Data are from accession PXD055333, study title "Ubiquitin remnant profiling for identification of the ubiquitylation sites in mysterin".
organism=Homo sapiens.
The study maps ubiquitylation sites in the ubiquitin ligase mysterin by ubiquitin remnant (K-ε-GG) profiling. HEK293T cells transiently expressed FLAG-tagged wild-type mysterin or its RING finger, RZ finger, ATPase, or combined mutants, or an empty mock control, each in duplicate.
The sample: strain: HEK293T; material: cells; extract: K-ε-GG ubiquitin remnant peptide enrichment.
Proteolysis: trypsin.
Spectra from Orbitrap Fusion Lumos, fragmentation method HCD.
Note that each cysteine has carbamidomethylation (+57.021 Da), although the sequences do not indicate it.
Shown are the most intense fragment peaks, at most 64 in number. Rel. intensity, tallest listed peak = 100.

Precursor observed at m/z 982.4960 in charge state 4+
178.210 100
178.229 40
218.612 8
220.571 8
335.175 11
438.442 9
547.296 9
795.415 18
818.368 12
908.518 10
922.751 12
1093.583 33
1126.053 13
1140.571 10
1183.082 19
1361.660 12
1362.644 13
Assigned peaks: y3 +GMK at 335.18; y6 +AFK[GG] at 795.42; y7 +L at 908.52; y9 +GQ at 1093.58; y9^2+ at 547.30; b7 at 818.37
Rank 1: IPYSEPMPLSFEEKPVYIQDLDEIGQLAFK[GG]GMK, probability 60%; alternatively none of these, probability 40%
Precursor neutral mass: 3925.955 Da